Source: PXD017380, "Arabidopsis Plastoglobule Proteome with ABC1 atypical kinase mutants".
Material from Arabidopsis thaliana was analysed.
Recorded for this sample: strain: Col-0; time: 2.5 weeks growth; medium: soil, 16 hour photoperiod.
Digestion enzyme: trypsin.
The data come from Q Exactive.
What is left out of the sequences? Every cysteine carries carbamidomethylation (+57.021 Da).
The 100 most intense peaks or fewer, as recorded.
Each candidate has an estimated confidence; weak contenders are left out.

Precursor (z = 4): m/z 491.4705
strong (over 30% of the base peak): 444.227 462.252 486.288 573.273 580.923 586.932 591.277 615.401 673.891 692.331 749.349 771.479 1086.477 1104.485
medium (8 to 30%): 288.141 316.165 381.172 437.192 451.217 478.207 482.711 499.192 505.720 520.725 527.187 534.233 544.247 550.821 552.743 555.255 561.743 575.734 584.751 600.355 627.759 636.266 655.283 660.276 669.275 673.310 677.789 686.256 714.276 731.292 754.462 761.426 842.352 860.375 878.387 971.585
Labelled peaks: 591.277 = y4 | 692.331 = y5 | 749.349 = y6 | 878.387 = y7 | 1104.485 = y9 | 552.743 = y9^2+ | 731.292 = b5 | 636.266 = b10^2+ | 316.165 = y2-NH3 | 444.227 = y3-H2O | 573.273 = y4-H2O | 860.375 = y7-H2O | 1086.477 = y9-H2O | 842.352 = b6-NH3 | 534.233 = b8-H2O^2+ | 627.759 = b10-NH3^2+ | 677.789 = b11-H2O^2+
Proposed peptide: WEYDHKPEEGTEEWK (confidence 90%)
Modifications: none
Molecular formula: C89H119N21O30
Share of listed intensity explained: 41%
Backbone bonds with an ion: 6 of 14
Precursor neutral mass: 1961.853 Da
Residues the ladder does not order: W1-H5, P7-E8, E12-K15